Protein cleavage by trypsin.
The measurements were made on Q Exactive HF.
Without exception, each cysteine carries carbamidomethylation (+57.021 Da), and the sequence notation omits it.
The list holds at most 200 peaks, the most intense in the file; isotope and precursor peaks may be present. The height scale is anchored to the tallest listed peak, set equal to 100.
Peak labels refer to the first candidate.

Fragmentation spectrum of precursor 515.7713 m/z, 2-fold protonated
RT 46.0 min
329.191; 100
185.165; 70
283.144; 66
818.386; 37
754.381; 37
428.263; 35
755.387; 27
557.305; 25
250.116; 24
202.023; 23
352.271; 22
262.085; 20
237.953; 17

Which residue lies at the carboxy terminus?
R = arginine.

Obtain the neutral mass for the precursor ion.
Take the m/z, subtract 1.00728, multiply what remains by 2, and you get 1029.528 Da.

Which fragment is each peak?
y3 +PGR: 329.19
y4 +V: 428.26
y5 +E: 557.31
y7 +NM[Oxidation]: 818.39
y7-CH4SO: 754.38
a2: 185.17
NM[Oxidation] internal: 262.09
y7-CH4SO iso1: 755.39

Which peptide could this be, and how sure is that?
IVNM[Oxidation]EVPGR 99%

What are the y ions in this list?
y3, y4, y5 and y7.

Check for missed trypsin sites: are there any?
None were missed.

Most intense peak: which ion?
That's y3 at m/z 329.191, in other words the last 3 residues (PGR), charge 1+.